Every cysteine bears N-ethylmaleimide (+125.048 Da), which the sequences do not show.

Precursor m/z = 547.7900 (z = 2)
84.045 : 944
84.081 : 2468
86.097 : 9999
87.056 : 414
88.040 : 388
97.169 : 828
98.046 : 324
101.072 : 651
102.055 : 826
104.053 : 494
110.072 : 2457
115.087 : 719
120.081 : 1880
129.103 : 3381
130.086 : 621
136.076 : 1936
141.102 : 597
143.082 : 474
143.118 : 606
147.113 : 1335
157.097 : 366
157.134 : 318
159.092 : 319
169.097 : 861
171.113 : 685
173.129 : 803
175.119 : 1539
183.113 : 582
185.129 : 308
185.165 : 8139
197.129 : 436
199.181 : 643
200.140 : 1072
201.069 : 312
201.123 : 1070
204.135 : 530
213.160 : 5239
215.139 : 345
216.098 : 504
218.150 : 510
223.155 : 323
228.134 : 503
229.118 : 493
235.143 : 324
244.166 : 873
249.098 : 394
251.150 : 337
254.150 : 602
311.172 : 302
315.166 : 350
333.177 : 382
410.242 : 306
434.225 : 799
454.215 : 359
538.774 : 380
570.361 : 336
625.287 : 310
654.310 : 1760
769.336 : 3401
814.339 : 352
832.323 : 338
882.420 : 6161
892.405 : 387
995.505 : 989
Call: VLLDGYTEGK
P(correct): 0.99
Mods: none
Error: -0.1 ppm
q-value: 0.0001
Precursor neutral mass: 1093.565 Da
Residues whose order the peaks leave open: G5-Y6
Fragment assignments:
imm(E-H2O)	84.045
imm(K-NH3)	84.081
imm(L/I)	86.097
imm(D)	88.040
imm(E)	102.055
y(1)-H2O	129.103
y(1)-NH3	130.086
imm(Y)	136.076
y(1)	147.113
a(2)	185.165
int. LD-CO	201.123
y(2)	204.135
b(2)	213.160
int. LD	229.118
y(3)-H2O	315.166
y(3)	333.177
y(4)	434.225
y(6)	654.310
y(7)	769.336
y(8)	882.420
y(9)	995.505

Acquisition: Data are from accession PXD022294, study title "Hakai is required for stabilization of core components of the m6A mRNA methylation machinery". Sample origin: Drosophila melanogaster. Recorded for this sample: strain: S2R+; material: cells; genotype: control knockdown (lacZ dsRNA). Proteins were subjected to digestion with trypsin. Recorded with HCD fragmentation (instrument: Q Exactive Plus).